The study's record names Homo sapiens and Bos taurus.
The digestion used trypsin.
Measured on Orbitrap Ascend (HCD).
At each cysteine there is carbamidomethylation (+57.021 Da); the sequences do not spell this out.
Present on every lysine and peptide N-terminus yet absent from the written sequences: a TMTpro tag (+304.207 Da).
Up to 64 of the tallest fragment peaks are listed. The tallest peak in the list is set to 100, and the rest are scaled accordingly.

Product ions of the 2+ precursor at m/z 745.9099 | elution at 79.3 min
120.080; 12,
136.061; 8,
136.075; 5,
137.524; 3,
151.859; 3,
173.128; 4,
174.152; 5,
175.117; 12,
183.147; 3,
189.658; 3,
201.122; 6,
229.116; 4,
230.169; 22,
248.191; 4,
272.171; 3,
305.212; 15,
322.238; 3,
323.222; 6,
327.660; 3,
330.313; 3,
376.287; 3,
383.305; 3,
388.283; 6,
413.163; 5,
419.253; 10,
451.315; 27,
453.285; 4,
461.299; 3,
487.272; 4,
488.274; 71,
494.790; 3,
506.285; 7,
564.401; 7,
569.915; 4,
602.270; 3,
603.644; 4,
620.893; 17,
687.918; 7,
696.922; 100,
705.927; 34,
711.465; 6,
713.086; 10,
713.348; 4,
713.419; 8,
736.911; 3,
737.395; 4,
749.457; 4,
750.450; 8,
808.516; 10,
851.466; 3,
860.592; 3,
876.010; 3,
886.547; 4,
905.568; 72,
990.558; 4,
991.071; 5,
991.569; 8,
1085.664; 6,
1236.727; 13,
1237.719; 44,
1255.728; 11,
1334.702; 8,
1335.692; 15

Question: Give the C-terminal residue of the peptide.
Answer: K, lysine.

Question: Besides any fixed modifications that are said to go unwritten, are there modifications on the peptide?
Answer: Yes, the peptide is modified: phosphorylation on S2.

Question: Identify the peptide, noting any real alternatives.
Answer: NS[+79.9663]PPFLK
Assignment confidence: 99%
Other possibilities: -

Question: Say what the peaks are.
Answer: 451.315 y1; 564.401 y2; 711.465 y3; 808.516 y4; 905.568 y5; 453.285 y5++; 419.253 b1; 488.274 b2-H3PO4; 696.922 parent-H3PO4++; 737.395 parent-NH3++; 120.080 immonium F; 305.212 intact tag

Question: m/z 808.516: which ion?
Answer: m/z 808.516 corresponds to y4, i.e. the last 4 residues (PFLK), charge 1+.